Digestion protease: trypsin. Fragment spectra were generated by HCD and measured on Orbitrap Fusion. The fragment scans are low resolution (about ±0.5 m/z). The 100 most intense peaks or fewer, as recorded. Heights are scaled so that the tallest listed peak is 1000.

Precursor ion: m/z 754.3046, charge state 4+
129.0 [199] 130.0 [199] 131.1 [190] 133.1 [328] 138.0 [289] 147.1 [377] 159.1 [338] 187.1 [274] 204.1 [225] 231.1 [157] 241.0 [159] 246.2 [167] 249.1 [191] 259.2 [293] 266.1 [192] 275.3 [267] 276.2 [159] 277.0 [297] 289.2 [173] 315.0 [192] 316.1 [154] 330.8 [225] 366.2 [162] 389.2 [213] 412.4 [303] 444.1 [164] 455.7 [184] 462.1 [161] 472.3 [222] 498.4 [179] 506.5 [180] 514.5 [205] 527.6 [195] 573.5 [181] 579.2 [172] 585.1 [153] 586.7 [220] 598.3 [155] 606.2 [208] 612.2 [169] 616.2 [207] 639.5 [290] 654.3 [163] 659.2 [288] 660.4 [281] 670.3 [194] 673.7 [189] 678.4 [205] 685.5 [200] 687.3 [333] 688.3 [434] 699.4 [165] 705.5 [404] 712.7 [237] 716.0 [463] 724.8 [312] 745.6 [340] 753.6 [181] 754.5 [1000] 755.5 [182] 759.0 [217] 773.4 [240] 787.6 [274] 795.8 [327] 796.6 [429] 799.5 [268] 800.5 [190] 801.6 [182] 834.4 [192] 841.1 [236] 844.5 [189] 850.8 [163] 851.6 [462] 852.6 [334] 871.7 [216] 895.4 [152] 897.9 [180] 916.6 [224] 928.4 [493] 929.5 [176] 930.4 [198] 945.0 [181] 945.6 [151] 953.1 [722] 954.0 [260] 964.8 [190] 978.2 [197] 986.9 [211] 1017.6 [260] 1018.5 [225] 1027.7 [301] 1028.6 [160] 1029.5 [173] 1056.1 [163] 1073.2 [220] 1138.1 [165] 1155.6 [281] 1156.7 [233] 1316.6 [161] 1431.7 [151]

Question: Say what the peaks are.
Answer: y(1) +K = 147.1, y(2) +K = 275.3, y(3) +H = 412.4, y(5) +C(+57.02)I = 685.5, y(6) +N = 799.5, y(7) +E = 928.4, y(8) +V = 1027.7, y(8)(2+) = 514.5, y(13)(2+) = 795.8, y(16)(2+) +GEQ = 953.1, y(17)(2+) +E = 1017.6, b(2) +TG = 159.1, b(3) +S = 246.2, b(14)(2+) = 712.7, b(17)(2+) +C(+57.02)DC(+57.02) = 930.4, b(7)-18 = 616.2, b(9)-18 = 834.4, y(12)(2+) or y(18)-18(3+) = 716.0, y(10) or y(19)(2+) = 1155.6, y(7) isotope = 929.5, y(8) isotope = 1028.6

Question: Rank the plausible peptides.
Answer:
1. TGSC(+57.02)GNGAM(+15.99)EEGEQC(+57.02)DC(+57.02)GAVENC(+57.02)IHKK, probability 99%

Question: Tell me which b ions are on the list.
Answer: b2, b3, b14 and b17.

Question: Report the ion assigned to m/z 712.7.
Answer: m/z 712.7 is identified as b(14)(2+), representing the first 14 residues (TGSCGNGAMEEGEQ), charge 2+.